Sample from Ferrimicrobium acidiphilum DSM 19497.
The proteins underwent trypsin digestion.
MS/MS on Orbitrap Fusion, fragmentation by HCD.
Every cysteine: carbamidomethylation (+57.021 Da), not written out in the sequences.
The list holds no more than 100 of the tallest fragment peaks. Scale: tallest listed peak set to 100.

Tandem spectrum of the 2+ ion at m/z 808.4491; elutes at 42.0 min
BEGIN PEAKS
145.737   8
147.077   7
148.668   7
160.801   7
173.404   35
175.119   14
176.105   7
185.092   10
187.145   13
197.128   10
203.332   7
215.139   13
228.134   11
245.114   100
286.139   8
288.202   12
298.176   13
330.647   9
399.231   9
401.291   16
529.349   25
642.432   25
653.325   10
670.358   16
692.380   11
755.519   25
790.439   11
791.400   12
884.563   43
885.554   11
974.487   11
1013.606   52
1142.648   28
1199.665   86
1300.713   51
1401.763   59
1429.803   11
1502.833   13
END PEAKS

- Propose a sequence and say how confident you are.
  #1 ITTTGEEELLQLLR 0.99

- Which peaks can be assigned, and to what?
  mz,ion
1199.665,y10
1401.763,y12
1013.606,y8
1300.713,y11
884.563,y7
1142.648,y9
529.349,y4
755.519,y6
642.432,y5
401.291,y3
175.119,y1
1502.833,y13
298.176,b3-H2O
187.145,a2
215.139,b2
288.202,y2
692.380,y12-H2O 2+
197.128,b2-H2O
399.231,b4-H2O

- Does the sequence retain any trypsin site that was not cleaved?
  There are none.

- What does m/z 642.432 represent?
  Peak at m/z 642.432, assigned y5: the last 5 residues (LQLLR), charge 1+.

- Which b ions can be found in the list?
  b2.

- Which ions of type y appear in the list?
  y1, y2, y3, y4, y5, y6, y7, y8, y9, y10, y11, y12 and y13.